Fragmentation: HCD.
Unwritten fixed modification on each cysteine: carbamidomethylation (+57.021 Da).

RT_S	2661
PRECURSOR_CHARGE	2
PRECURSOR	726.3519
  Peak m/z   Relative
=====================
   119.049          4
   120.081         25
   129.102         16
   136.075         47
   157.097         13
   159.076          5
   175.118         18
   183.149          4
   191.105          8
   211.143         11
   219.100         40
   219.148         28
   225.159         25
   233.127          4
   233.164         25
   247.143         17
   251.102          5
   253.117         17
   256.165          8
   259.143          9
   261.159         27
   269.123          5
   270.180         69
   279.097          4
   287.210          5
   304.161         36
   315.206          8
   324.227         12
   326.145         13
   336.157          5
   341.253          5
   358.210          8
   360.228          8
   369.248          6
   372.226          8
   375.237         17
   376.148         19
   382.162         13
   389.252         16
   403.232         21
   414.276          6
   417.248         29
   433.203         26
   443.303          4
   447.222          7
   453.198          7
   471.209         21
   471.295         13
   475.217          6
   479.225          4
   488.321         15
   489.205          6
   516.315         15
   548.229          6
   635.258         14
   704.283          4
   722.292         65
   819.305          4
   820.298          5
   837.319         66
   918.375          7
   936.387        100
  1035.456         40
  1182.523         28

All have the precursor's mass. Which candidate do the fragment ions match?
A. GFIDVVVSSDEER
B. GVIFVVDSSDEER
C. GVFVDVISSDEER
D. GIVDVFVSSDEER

It's B: GVIFVVDSSDEER.

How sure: very high
Fragment matches: 120.081 = immonium F | 129.102 = a2 | 157.097 = b2 | 175.118 = y1 | 219.148 = FV-CO internal | 233.164 = IF-CO internal | 247.143 = FV internal | 261.159 = IF internal | 270.180 = b3 | 304.161 = y2 | 360.228 = VIF internal | 389.252 = a4 | 417.248 = b4 | 433.203 = y3 | 488.321 = a5 | 516.315 = b5 | 548.229 = y4 | 635.258 = y5 | 704.283 = y6-H2O | 722.292 = y6 | 819.305 = y7-H2O | 820.298 = y7-NH3 | 837.319 = y7 | 918.375 = y8-H2O | 936.387 = y8 | 1035.456 = y9 | 1182.523 = y10